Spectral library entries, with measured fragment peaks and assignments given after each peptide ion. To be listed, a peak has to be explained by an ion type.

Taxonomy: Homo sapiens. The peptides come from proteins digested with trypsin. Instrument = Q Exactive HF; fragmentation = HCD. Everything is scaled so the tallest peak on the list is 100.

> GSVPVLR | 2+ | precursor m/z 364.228
175.120 | 34 "y1"
226.120 | 14 "b3-H2O"
242.667 | 39 "y4(2+)"
288.204 | 13 "y2"
387.273 | 15 "y3"
484.326 | 100 "y4"
Chance of being right: 0.95